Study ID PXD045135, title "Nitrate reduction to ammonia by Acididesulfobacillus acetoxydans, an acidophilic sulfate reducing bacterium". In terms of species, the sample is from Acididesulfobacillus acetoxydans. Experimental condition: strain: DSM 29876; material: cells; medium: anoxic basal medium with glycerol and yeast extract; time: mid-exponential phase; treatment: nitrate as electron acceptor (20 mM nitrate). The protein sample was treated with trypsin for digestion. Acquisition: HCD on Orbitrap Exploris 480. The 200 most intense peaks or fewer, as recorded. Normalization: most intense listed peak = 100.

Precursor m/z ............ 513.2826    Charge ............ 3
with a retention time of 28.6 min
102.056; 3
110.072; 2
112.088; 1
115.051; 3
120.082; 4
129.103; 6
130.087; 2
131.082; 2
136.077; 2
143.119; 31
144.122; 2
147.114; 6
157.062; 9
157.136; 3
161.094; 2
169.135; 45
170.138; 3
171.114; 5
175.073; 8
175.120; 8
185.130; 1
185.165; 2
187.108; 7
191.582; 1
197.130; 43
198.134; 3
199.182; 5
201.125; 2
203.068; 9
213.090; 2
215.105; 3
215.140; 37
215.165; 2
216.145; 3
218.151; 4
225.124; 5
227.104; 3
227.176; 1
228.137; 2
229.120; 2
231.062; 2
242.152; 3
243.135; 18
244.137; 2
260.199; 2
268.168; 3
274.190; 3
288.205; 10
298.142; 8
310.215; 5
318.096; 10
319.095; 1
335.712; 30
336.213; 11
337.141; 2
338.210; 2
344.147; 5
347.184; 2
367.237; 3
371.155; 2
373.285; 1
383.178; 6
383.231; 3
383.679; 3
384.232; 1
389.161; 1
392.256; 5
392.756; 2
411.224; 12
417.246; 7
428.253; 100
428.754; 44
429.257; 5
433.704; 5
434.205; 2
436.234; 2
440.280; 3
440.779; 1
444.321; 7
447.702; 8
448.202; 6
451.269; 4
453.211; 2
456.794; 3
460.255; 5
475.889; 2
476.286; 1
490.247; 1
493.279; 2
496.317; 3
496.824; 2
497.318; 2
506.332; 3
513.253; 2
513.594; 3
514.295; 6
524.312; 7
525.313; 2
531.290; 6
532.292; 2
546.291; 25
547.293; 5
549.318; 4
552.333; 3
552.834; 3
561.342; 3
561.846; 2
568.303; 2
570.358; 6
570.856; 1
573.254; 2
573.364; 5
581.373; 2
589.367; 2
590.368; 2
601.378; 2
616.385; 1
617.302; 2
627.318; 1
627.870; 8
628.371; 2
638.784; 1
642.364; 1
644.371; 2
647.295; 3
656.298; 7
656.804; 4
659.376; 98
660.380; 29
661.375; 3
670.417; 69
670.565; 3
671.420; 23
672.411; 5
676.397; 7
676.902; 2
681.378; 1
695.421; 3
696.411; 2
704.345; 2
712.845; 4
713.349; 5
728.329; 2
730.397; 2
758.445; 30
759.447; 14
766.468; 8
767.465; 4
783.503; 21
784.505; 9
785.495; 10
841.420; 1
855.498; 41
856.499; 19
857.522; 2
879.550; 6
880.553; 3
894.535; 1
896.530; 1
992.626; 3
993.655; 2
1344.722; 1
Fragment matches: 102.056 is immonium E, 110.072 is immonium H, 129.103 is y1-H2O, 130.087 is y1-NH3, 147.114 is y1, 175.073 is a2, 201.125 is y2-NH3, 203.068 is b2, 218.151 is y2, 318.096 is b3, 440.280 is y8(2+), 440.779 is y8(2+) iso1, 444.321 is y4, 552.333 is y10-H2O(2+), 552.834 is y10-NH3(2+), 561.342 is y10(2+), 561.846 is y10(2+) iso1, 581.373 is y5, 659.376 is y12-H2O(2+), 695.421 is y6, 766.468 is y7, 767.465 is y7 iso1, 879.550 is y8, 880.553 is y8 iso1, 992.626 is y9
Match: SDDVELLANHLIAK, 99%
Modifications: none | Formula: C67H112N18O23 | Precursor error: +7.3 ppm | Bonds covered: 11 of 13 | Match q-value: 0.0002 | Source protein: Acetoacetate metabolism regulatory protein AtoC (DEACI_1947, A0A8S0X017) | Position in protein: 443-456 | Observed mass: 1536.826 Da | Residues the ladder does not order: S1-D2
Likely also present: GLPVIEELR (2+), giving 171.114 is b2, 175.120 is y1, 268.168 is b3, 288.205 is y2, 367.237 is b4, 417.246 is y3, 546.291 is y4, 758.445 is y6, 855.498 is y7